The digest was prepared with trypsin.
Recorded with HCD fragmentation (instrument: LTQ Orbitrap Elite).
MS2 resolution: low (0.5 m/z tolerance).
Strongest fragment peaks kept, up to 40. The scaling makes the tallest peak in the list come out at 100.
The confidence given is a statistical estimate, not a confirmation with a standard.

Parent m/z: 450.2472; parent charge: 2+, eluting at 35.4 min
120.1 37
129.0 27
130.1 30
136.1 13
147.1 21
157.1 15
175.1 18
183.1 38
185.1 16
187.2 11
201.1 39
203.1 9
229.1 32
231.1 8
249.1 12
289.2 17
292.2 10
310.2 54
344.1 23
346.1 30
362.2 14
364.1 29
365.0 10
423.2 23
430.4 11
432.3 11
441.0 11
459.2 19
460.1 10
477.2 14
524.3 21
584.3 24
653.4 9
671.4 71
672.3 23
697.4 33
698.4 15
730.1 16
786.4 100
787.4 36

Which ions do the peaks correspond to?
y1 at 147.1, y2 at 310.2, y3 at 423.2, y4 at 524.3, y5 at 671.4, y6 at 786.4, b2 at 229.1, b4 at 477.2, y1-18 at 129.0, y1-17 at 130.1, y2-18 at 292.2, b4-18 at 459.2, a2 at 201.1, F immonium at 120.1, Y immonium at 136.1, y5 isotope at 672.3, y6 isotope at 787.4

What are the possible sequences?
1. IDFTLYK [99%]

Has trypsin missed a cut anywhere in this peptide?
Zero missed sites.